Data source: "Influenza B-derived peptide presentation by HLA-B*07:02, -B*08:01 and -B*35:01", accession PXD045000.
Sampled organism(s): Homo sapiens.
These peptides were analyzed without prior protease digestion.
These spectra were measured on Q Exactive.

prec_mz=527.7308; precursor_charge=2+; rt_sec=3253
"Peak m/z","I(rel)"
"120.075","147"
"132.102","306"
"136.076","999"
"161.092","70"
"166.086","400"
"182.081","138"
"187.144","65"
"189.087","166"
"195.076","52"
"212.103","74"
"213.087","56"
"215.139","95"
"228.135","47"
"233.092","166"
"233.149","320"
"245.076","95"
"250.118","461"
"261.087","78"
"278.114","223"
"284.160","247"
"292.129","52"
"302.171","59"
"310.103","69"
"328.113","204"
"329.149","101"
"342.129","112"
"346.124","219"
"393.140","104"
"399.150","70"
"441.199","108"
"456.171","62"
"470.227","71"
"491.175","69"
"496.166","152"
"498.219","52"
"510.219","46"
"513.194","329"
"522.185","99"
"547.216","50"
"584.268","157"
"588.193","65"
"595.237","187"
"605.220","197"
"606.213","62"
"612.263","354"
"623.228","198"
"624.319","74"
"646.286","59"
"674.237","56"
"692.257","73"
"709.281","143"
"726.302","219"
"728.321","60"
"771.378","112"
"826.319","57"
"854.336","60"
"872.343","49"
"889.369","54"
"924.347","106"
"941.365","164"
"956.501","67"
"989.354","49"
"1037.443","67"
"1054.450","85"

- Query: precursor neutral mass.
  (m/z − 1.00728) × 2 = 1053.447 Da.

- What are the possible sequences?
  NPDEGVNYF - high

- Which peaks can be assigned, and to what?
  166.086 [y1], 329.149 [y2], 728.321 [y6], 212.103 [b2], 456.171 [b4], 513.194 [b5], 612.263 [b6], 726.302 [b7], 889.369 [b8], 826.319 [y7-17], 195.076 [b2-17], 310.103 [b3-17], 496.166 [b5-17], 595.237 [b6-17], 709.281 [b7-17], 872.343 [b8-17], 584.268 [a6], 1054.450 [prec], 342.129 [internal PDE], 399.150 [internal PDEG], 498.219 [internal PDEGV], 136.076 [imm(Y)]

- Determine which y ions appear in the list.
  y1, y2 and y6.

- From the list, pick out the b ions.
  b2, b4, b5, b6, b7 and b8.

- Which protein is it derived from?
  F-box only protein 8 (FBXO8, Q9NRD0), residues 149 to 157.